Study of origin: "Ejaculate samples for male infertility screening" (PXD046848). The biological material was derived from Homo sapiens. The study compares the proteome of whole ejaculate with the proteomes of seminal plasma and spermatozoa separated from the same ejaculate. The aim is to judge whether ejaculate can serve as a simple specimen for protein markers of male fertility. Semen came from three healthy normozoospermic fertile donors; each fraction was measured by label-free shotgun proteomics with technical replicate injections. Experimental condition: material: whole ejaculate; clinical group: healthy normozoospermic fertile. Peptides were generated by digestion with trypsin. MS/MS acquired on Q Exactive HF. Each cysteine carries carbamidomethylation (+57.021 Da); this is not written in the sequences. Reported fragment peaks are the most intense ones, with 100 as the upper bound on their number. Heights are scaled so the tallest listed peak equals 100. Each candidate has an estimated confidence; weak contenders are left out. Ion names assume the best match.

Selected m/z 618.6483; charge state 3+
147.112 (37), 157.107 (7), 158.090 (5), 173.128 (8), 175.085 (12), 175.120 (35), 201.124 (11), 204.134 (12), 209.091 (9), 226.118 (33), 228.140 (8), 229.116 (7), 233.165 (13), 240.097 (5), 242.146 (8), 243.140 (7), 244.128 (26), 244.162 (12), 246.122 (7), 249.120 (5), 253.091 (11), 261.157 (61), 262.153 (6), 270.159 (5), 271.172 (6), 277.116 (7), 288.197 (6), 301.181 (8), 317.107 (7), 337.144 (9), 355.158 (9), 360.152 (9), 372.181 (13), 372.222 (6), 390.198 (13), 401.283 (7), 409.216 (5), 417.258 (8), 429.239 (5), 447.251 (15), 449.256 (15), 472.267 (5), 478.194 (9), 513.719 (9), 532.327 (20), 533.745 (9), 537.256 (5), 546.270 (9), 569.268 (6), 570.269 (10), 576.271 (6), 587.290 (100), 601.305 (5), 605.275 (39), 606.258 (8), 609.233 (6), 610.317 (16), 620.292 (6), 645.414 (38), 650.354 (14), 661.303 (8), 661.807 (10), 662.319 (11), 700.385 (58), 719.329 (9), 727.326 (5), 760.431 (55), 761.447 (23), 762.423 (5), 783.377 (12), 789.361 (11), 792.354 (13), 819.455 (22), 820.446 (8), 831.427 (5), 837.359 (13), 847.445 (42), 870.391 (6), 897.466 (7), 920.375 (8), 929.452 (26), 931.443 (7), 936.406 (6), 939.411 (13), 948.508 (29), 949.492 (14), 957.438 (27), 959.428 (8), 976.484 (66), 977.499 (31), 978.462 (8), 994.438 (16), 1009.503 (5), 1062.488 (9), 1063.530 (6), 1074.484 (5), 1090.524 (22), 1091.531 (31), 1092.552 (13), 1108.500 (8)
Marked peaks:
mz,ion
175.12,y1 +R
401.28,y3 +LL
532.33,y4 +M
645.41,y5 +L
760.43,y6 +D
449.26,y7²⁺ +H
719.33,y13²⁺
261.16,b2 +FL
417.26,b3 +R
783.38,b7
957.44,b9 +SS
605.28,b11²⁺ +HD
661.81,b12²⁺ +L
727.33,b13²⁺ +M
157.11,y1-H2O
158.09,y1-NH3
271.17,y2-NH3
233.17,a2
Top hit: FLRPGD[-18.0106]DSSHDLMLLR (0.40) or FLRPGDD[-18.0106]SSHDLMLLR (0.40)
From protein: Prostate-specific antigen (KLK3, P07288)